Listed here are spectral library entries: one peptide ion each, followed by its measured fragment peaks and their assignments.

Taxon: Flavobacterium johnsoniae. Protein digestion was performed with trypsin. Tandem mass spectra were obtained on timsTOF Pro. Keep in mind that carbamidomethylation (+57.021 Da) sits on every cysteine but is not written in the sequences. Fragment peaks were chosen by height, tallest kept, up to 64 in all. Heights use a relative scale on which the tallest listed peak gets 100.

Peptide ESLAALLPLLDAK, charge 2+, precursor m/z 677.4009
656.398 [100] y6
769.478 [75] y7
1025.625 [27]
585.331 [25] b6
882.560 [24] y8
401.203 [22] b4
953.596 [20] y9
657.385 [18]
954.586 [16]
333.173 [15] y3
454.228 [14] b5-H2O
558.333 [14]
1024.637 [14] y10
679.302 [13]
357.215 [11]
653.396 [10]
569.363 [10] y11++
211.109 [9]
541.318 [9]
770.515 [9]
981.846 [9]
383.203 [9]
266.147 [8]
551.344 [8]
567.320 [8] b6-H2O
884.585 [8]
438.268 [7]
472.241 [7] b5
620.378 [6]
759.378 [6]
656.419 [6]
680.400 [6] b7-H2O
955.632 [5]
312.155 [5] b3-H2O
524.300 [4]
656.642 [3]
953.635 [3]
587.413 [2]
657.904 [2]
Probability: 99%

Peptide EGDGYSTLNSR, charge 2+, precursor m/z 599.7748
1198.548 [100]
807.408 [56]
677.358 [27] y6
590.326 [13] y5
989.432 [11]
536.250 [9]
485.734 [8]
591.261 [8] precursor-NH3++
784.402 [6]
564.251 [6]
502.753 [5]
639.303 [5]
569.744 [5]
526.278 [4]
813.887 [4]
581.755 [4]
394.160 [4]
473.209 [4]
591.288 [4]
854.418 [4]
890.402 [4]
487.189 [4]
366.162 [4]
741.369 [4]
487.207 [3]
489.285 [3] y4
504.164 [3] b5-H2O
710.389 [3]
339.177 [3] y6++
461.736 [3]
698.348 [3]
970.462 [3]
642.336 [3]
348.142 [3]
459.174 [3]
519.215 [3]
826.366 [3]
293.115 [3]
476.179 [3]
502.302 [3]
590.280 [3]
670.351 [3]
911.448 [3]
922.462 [3]
666.323 [3]
897.442 [3] y8
591.204 [3] b6-H2O
840.432 [3] y7
341.105 [3] b4-H2O
789.381 [3]
714.370 [3]
900.447 [3]
640.323 [3]
924.425 [3]
454.173 [2]
661.345 [2]
1069.484 [2] y10
459.157 [2]
1012.453 [2] y9
385.233 [2]
808.389 [2]
710.346 [2]
377.201 [2]
948.425 [2]
Probability: 90%

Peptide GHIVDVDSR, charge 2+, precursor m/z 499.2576
690.341 [100] y6
803.415 [56] y7
591.278 [50] y5
997.508 [37] precursor
591.267 [27]
476.244 [20] y4
396.238 [17]
736.370 [17] b7
308.180 [14]
805.426 [14]
470.749 [14] y8++
787.425 [11]
380.242 [10]
621.333 [9] b6
700.321 [9]
690.370 [8]
290.156 [7] b3-H2O
863.468 [6]
702.321 [6]
522.264 [5] b5
319.195 [3]
691.940 [3]
Probability: 99%

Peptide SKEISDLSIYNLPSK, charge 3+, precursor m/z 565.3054
721.387 [100] y6
842.432 [44] b8-H2O
660.315 [37] b6
558.325 [34] y5
331.196 [29] y3
834.468 [27] y7
773.401 [27] b7
921.506 [24] y8
860.431 [21] b8
444.279 [16] y4
744.403 [15]
973.525 [11] b9
815.420 [6]
325.188 [6] int(NLP)
642.300 [6] b6-H2O
423.214 [6]
721.359 [6]
485.576 [5]
511.254 [5]
464.762 [5]
549.286 [5]
229.115 [5]
740.377 [5]
749.410 [5]
675.025 [5]
277.150 [4]
403.179 [4] int(SDLS)
694.842 [4]
559.596 [4]
757.383 [4]
526.325 [4]
568.248 [4]
414.199 [4]
755.395 [4] b7-H2O
704.366 [4] y6-NH3
554.606 [4]
661.296 [4]
531.832 [4]
627.293 [4]
637.277 [4]
236.106 [4]
346.162 [3]
430.719 [3] b8++
445.177 [3]
397.168 [3]
458.221 [3]
1034.555 [3]
608.340 [3]
721.463 [3]
825.393 [3]
337.147 [3]
330.660 [3] b6++
421.209 [3]
421.225 [3]
561.272 [3]
308.159 [3]
433.207 [3]
504.274 [3]
540.272 [3]
793.426 [3]
398.195 [3]
558.282 [3]
330.672 [3]
789.875 [3]
Probability: 99%